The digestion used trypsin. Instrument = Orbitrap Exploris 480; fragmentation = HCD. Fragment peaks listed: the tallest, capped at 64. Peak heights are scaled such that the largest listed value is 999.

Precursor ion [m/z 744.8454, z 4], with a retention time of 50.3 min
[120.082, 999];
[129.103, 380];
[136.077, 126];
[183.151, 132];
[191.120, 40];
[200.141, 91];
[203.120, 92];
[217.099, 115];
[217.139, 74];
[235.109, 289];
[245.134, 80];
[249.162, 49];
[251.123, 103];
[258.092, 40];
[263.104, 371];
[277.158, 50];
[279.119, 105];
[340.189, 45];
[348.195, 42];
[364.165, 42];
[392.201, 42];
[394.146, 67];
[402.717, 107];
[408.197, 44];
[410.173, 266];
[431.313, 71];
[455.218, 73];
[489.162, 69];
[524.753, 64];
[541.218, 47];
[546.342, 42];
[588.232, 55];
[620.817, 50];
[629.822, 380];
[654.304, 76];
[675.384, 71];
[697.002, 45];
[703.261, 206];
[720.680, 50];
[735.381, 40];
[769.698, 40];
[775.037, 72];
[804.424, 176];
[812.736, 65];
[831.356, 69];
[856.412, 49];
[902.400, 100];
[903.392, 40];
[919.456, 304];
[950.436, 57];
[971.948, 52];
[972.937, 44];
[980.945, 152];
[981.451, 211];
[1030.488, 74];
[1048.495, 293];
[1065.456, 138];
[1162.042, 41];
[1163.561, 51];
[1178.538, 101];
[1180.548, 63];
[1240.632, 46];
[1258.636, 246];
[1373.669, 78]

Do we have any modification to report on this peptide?
Yes, as follows: carbamidomethylation on C10, carbamidomethylation on C11 and deamidation on N18.

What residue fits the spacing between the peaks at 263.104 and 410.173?
The peaks are 147.069 apart, matching phenylalanine (F) with residue mass 147.068.

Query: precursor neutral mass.
The neutral mass is 2975.352 Da, from (m/z − 1.00728) × 4.

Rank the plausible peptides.
FDFMLYAKPC(cam)C(cam)AVDPIEN(deam)EEDRKK
Confidence: confident

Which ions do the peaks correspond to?
m/z 120.08: F immonium
m/z 129.10: y1-H2O
m/z 136.08: Y immonium
m/z 200.14: internal AK
m/z 217.14: internal ML-CO
m/z 235.11: a2
m/z 245.13: internal ML
m/z 249.16: internal LY-CO
m/z 251.12: internal FM-CO
m/z 258.09: internal PC(cam)
m/z 263.10: b2
m/z 277.16: internal LY
m/z 279.12: internal FM
m/z 340.19: internal PIE
m/z 348.20: internal LYA
m/z 392.20: internal FML
m/z 394.15: internal DFM
m/z 402.72: y6 2+
m/z 408.20: internal MLY
m/z 410.17: b3
m/z 431.31: y3
m/z 455.22: internal DPIE
m/z 489.16: internal PC(cam)C(cam)A
m/z 524.75: y8 2+
m/z 541.22: b4
m/z 546.34: y4
m/z 588.23: internal PC(cam)C(cam)AV
m/z 620.82: y10-H2O 2+
m/z 629.82: y10 2+
m/z 654.30: b5
m/z 675.38: y5
m/z 697.00: y17 3+
m/z 703.26: internal PC(cam)C(cam)AVD
m/z 720.68: y18 3+
m/z 775.04: y19 3+
m/z 804.42: y6
m/z 812.74: y20 3+
m/z 856.41: y21 3+
m/z 919.46: y7
m/z 971.95: y16-H2O 2+
m/z 980.95: y16 2+
m/z 981.45: y16 2+ M+1
m/z 1030.49: y8-H2O
m/z 1048.50: y8
m/z 1162.04: y19 2+
m/z 1240.63: y10-H2O
m/z 1258.64: y10
m/z 1373.67: y11

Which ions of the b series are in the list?
b2, b3, b4 and b5.

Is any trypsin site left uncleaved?
Yes, 2; the enzyme did not cut after R22 and K23.